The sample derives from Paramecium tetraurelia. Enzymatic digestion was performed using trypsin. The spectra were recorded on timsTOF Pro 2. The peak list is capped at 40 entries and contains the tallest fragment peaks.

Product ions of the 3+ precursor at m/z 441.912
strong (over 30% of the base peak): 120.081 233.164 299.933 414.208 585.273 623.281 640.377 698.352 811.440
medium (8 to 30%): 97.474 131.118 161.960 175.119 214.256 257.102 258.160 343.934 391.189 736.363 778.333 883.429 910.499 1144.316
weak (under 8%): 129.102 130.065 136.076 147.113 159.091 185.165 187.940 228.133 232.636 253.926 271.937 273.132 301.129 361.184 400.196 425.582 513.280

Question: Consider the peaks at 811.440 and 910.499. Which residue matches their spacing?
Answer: The interval measures 99.059 and matches valine (V), residue mass 99.068.

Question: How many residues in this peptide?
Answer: Residue count: 11.

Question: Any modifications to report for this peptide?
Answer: No, none.

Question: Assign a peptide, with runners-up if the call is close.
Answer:
  INWVILGHSER | 0.99

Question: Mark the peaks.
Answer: 159.091 imm(W); 175.119 y(1)+; 228.133 b(2)+; 391.189 y(3)+; 400.196 int NWV; 414.208 b(3)+; 513.280 b(4)+; 585.273 y(5)+; 698.352 y(6)+; 811.440 y(7)+; 910.499 y(8)+

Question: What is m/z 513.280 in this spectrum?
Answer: Peak m/z 513.280 -> b(4)+: the first 4 residues (INWV), charge 1+.

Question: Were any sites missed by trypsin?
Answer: None.

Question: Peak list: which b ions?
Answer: b2, b3 and b4.